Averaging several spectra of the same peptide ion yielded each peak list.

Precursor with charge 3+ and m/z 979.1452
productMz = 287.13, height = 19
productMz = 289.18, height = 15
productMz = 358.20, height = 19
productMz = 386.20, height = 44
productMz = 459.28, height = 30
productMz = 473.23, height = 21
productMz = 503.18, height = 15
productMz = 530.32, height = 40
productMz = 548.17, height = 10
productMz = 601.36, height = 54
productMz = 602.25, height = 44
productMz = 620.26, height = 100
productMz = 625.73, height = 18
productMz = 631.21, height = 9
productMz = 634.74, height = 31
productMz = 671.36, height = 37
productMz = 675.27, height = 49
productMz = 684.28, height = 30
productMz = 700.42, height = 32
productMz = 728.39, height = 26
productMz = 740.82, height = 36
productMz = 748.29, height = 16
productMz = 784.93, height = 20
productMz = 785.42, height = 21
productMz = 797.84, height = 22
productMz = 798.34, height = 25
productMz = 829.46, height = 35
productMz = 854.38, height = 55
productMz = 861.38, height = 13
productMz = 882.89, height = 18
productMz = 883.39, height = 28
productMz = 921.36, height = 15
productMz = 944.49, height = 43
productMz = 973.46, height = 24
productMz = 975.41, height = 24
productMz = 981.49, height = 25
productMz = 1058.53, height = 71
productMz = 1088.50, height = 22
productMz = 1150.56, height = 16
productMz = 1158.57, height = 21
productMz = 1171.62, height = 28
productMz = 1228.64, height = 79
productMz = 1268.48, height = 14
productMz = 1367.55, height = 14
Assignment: SGAAVSM[Oxidation]PGM[Oxidation]MDTVLNLGLNDQ[Deamidated]VAAGLAAK
Certainty: 85%
Other possibilities: SGAAVSM[Oxidation]PGMM[Oxidation]DTVLNLGLNDQ[Deamidated]VAAGLAAK (10%)
Explained intensity: 66%
Peaks accounted for, taking the likeliest candidate:
productMz = 287.13, height = 19, assignment = b4
productMz = 289.18, height = 15, assignment = y3
productMz = 358.20, height = 19, assignment = a5
productMz = 386.20, height = 44, assignment = b5
productMz = 459.28, height = 30, assignment = y5
productMz = 473.23, height = 21, assignment = b6
productMz = 503.18, height = 15, assignment = none
productMz = 530.32, height = 40, assignment = y6
productMz = 548.17, height = 10, assignment = internal PGM[Oxidation]MD
productMz = 601.36, height = 54, assignment = y7
productMz = 602.25, height = 44, assignment = b7-H2O
productMz = 620.26, height = 100, assignment = b7
productMz = 625.73, height = 18, assignment = none
productMz = 631.21, height = 9, assignment = none
productMz = 634.74, height = 31, assignment = none
productMz = 671.36, height = 37, assignment = y14^2
productMz = 675.27, height = 49, assignment = none
productMz = 684.28, height = 30, assignment = none
productMz = 700.42, height = 32, assignment = y8
productMz = 728.39, height = 26, assignment = y15^2
productMz = 740.82, height = 36, assignment = none
productMz = 748.29, height = 16, assignment = none
productMz = 784.93, height = 20, assignment = y16^2
productMz = 785.42, height = 21, assignment = y16^2 isotope
productMz = 797.84, height = 22, assignment = none
productMz = 798.34, height = 25, assignment = none
productMz = 829.46, height = 35, assignment = y9
productMz = 854.38, height = 55, assignment = none
productMz = 861.38, height = 13, assignment = none
productMz = 882.89, height = 18, assignment = none
productMz = 883.39, height = 28, assignment = none
productMz = 921.36, height = 15, assignment = b10
productMz = 944.49, height = 43, assignment = y10
productMz = 973.46, height = 24, assignment = p-NH3^3
productMz = 975.41, height = 24, assignment = none
productMz = 981.49, height = 25, assignment = none
productMz = 1058.53, height = 71, assignment = y11
productMz = 1088.50, height = 22, assignment = none
productMz = 1150.56, height = 16, assignment = none
productMz = 1158.57, height = 21, assignment = y23^2
productMz = 1171.62, height = 28, assignment = y12
productMz = 1228.64, height = 79, assignment = y13
productMz = 1268.48, height = 14, assignment = b13
productMz = 1367.55, height = 14, assignment = b14

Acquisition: Taxon: Zea mays. Ions fragmented via CID.